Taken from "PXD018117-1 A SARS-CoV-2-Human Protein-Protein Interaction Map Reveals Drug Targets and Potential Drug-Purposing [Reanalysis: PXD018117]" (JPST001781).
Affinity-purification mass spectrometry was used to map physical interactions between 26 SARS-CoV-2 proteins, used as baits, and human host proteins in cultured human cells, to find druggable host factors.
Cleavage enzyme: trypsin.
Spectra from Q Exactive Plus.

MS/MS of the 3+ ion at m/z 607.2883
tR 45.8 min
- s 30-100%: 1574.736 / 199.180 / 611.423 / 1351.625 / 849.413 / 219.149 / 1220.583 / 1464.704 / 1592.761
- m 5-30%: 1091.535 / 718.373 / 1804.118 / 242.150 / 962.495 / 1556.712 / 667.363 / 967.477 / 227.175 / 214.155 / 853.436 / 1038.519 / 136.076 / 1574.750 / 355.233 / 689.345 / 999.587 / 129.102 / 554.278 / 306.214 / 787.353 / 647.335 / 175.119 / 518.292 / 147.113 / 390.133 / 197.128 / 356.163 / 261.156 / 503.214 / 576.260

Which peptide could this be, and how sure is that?
FVSGDEFANWLNQHR
Probability: 99%

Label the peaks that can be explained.
175.119 (y1 +R), 554.278 (y4 +NQH), 667.363 (y5 +L), 853.436 (y6 +W), 967.477 (y7 +N), 1038.519 (y8 +A), 787.353 (y13(2+)), 1556.712 (y13-NH3), 219.149 (a2)

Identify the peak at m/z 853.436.
The peak at m/z 853.436 belongs to y6, i.e. the last 6 residues (WLNQHR), charge 1+.

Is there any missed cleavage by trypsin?
None.

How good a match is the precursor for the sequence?
The m/z should be 607.2885 in theory, so the error is -0.4 ppm.